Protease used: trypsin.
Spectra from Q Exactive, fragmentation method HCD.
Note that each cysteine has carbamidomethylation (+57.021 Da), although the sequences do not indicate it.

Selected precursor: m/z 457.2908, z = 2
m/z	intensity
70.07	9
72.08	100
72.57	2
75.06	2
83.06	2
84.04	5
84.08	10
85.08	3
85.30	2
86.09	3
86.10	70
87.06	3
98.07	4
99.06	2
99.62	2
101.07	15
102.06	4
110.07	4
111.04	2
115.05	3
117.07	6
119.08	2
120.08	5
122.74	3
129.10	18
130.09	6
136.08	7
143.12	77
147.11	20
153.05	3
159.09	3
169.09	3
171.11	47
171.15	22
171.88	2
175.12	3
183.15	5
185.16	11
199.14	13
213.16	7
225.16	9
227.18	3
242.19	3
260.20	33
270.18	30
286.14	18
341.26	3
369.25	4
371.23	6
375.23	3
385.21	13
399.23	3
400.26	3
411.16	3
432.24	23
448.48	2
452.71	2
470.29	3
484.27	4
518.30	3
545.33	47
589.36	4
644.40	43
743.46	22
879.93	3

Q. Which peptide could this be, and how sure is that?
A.
1) GLVVIGDIK (99%)

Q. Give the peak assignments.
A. 72.08 immonium V, 143.12 a2, 86.10 immonium L/I, 545.33 y5, 171.11 b2, 644.40 y6, 260.20 y2, 270.18 b3, 432.24 y4, 171.15 internal VV-CO, 743.46 y7, 147.11 y1, 129.10 y1-H2O, 286.14 internal IGD, 199.14 internal VV, 385.21 internal VIGD, 185.16 internal LV-CO, 84.08 immonium K-NH3, 213.16 internal LV, 130.09 y1-NH3, 369.25 b4, 242.19 a3, 375.23 y3, 399.23 internal IGDI, 341.26 a4